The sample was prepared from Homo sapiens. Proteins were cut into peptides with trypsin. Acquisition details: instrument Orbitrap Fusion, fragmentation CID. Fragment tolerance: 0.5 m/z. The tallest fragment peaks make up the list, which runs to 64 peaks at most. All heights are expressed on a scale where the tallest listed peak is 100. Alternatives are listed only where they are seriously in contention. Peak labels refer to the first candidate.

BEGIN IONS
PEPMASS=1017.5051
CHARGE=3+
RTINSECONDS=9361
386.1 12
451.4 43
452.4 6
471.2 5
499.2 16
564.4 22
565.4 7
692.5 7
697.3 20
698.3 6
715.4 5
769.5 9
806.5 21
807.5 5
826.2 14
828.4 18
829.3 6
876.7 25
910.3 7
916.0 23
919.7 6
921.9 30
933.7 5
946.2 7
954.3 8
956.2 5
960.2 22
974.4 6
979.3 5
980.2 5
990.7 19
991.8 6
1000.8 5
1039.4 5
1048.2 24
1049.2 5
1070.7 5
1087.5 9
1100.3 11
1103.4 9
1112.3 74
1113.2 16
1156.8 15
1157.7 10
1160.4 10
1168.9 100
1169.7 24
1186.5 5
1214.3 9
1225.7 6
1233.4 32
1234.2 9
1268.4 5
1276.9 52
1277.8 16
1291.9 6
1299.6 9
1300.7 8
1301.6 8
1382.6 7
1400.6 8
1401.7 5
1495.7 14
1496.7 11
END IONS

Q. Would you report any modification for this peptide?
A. Yes. To be listed: acetylation on the N-terminus and a TMTpro tag on K24.

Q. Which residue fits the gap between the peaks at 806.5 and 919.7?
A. Subtraction gives 113.2, which matches the residue mass of leucine or isoleucine (L/I) (113.1).

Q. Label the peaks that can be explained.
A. 451.4 (y1 +K(tmtpro)), 564.4 (y2 +L), 692.5 (y3 +Q), 806.5 (y4 +N), 919.7 (y5 +L), 769.5 (y11²⁺), 826.2 (y12²⁺ +L), 876.7 (y13²⁺ +T), 1048.2 (y16²⁺ +DDL), 1112.3 (y17²⁺ +Q), 1168.9 (y18²⁺ +L), 1233.4 (y19²⁺ +E), 1276.9 (y20²⁺ +S), 386.1 (b3 +(ac)-MDP), 499.2 (b4 +L), 715.4 (b6 +SE), 828.4 (b7 +L), 1186.5 (b10 +QDD), 1299.6 (b11 +L), 1400.6 (b12 +T), 697.3 (b6-H2O), 1382.6 (b12-H2O), 1495.7 (b13-H2O), 471.2 (a4), 990.7 (y6 or y15²⁺), 452.4 (y1 M+1), 565.4 (y2 M+1), 698.3 (b6-H2O M+1), 807.5 (y4 M+1), 829.3 (b7 M+1), 1401.7 (b12 M+1), 1496.7 (b13-H2O M+1)

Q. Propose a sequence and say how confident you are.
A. (ac)-MDPLSELQDDLTLDDTSEALNQLK(tmtpro) [0.99]

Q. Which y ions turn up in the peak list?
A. y1, y2, y3, y4, y5, y11, y12, y13, y16, y17, y18, y19 and y20.